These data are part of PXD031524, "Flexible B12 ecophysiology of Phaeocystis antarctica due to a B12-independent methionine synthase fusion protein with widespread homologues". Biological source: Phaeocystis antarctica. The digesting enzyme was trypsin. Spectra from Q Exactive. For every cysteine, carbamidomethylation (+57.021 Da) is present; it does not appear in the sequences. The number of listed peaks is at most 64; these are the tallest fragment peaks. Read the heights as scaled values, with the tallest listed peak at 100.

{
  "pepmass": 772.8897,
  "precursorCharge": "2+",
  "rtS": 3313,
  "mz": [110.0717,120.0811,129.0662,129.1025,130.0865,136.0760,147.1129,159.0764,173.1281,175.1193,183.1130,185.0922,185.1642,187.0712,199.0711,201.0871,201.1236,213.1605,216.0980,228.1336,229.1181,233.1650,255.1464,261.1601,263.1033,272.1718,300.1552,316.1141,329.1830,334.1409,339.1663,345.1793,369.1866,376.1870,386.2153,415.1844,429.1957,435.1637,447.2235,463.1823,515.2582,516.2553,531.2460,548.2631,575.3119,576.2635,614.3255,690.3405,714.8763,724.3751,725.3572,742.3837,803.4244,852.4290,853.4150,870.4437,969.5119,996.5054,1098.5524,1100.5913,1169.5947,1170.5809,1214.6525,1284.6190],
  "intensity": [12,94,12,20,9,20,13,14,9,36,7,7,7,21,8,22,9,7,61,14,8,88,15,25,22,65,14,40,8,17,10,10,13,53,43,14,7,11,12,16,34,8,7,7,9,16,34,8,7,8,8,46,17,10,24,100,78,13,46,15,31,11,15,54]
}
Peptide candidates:
* LGEFN[Deamidated]LSGIPPM[Oxidation]PR (outside chance, 35%)
* LGEFN[Deamidated]LSGIPP[Oxidation]MPR (outside chance, 5%)
* something unlisted (uncertain, 60%)
Neutral mass: 1543.765 Da
Labelled peaks for the first candidate: 120.0811: imm(F), 175.1193: y1, 255.1464: y2-NH3, 272.1718: y2, 300.1552: b3, 334.1409: internal-GEF, 376.1870: internal-FN[Deamidated]L, 447.2235: b4, 516.2553: y4, 852.4290: y8-H2O, 853.4150: y8-NH3, 870.4437: y8, 1098.5524: y10